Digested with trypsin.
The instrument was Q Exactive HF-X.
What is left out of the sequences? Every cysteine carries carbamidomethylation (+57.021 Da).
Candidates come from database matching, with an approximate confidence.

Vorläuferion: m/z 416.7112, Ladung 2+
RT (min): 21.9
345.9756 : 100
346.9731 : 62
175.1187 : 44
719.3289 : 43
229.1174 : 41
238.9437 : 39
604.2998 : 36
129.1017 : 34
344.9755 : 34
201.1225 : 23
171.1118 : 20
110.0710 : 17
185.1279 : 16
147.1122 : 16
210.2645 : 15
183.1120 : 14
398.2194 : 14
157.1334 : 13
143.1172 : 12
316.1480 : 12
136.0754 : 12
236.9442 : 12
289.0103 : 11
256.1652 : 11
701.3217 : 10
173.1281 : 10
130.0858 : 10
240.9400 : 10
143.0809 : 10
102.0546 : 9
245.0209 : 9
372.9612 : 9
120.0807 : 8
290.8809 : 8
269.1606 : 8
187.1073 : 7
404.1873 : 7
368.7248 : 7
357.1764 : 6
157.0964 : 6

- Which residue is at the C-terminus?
  It is arginine (R).

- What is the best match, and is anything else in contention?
  IDSLNDR
Reliability: highly likely, 95%

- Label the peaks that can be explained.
  175.12	y1
404.19	y3
604.30	y5
719.33	y6
229.12	b2
316.15	b3
701.32	y6-H2O
201.12	a2

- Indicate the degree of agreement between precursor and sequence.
  Calculated m/z 416.7116 implies an error of -1.0 ppm.

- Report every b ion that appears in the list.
  b2 and b3.

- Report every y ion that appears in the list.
  y1, y3, y5 and y6.

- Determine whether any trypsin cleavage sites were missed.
  Count: 0.